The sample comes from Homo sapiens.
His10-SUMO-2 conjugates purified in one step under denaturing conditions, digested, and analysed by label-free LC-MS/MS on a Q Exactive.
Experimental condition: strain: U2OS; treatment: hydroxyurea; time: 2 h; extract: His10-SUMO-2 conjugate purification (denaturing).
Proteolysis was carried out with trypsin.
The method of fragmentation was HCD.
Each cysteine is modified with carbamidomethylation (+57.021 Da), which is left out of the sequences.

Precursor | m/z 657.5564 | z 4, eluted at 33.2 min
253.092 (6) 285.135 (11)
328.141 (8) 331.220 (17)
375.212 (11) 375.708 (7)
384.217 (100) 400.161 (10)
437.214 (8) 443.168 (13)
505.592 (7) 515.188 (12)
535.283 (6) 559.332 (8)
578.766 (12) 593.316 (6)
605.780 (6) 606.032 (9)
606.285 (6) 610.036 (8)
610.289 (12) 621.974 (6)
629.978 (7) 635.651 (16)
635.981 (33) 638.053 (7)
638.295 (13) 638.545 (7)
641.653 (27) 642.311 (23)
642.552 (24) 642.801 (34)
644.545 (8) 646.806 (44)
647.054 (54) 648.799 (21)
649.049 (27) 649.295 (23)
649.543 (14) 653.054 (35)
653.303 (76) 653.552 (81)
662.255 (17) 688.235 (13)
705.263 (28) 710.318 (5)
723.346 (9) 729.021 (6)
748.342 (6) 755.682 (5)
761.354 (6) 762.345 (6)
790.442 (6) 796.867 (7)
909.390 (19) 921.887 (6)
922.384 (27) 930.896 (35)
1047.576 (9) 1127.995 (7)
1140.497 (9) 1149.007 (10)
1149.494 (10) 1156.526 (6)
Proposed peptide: (carb)-FHDFDHRDRGQYQDHAIDRR [probable]
Calculated monoisotopic mass: 2626.1922 Da
Taxon: Homo sapiens
Residues whose order the peaks leave open: F4-D5, H6-D8, R9-D14, H15-A16, I17-D18
Identified fragments: 331.220 = y2 | 559.332 = y4 | 384.217 = y6++ | 505.592 = y12+++ | 641.653 = y15+++ | 729.021 = y17+++ | 610.036 = y19++++ | 328.141 = b2 | 443.168 = b3 | 705.263 = b5 | 930.896 = b14++ | 1149.007 = b18++ | 375.212 = y6-H2O++ | 375.708 = y6-NH3++ | 642.311 = y10-H2O++ | 921.887 = b14-H2O++ | 922.384 = b14-NH3++ | 653.054 = precursor-H2O++++ | 653.303 = precursor-NH3++++ | 253.092 = int. HD | 400.161 = int. HDF | 437.214 = int. DHAI | 515.188 = int. HDFD | 610.289 = y19++++ isotope | 653.552 = precursor-NH3++++ isotope